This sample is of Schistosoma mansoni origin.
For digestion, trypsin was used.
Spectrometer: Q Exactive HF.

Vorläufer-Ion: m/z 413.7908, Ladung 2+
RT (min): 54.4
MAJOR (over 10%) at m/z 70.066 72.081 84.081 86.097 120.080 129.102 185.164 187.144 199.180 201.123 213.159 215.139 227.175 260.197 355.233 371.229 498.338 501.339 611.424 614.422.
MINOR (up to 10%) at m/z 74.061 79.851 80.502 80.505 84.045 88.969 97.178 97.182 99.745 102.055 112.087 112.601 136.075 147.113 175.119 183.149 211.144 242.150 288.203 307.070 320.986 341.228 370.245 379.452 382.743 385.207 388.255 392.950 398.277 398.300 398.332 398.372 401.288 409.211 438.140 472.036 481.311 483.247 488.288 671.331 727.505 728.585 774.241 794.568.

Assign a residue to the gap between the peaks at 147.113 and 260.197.
The gap is 113.084, which matches leucine or isoleucine (L/I), residue mass 113.084.

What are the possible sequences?
1) VLLLQLK [99%]

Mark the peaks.
mz,ion
147.113,y1
260.197,y2
388.255,y3
501.339,y4
614.422,y5
727.505,y6
213.159,b2
129.102,y1-H2O
370.245,y3-H2O
371.229,y3-NH3
185.164,a2
199.180,internal LL-CO
227.175,internal LL
242.150,internal LQ
355.233,internal LLQ
72.081,imm V
84.045,imm Q-NH3
84.081,imm K-NH3
86.097,imm L/I

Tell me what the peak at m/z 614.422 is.
The identity of the m/z 614.422 peak is y5: the last 5 residues (LLQLK), charge 1+.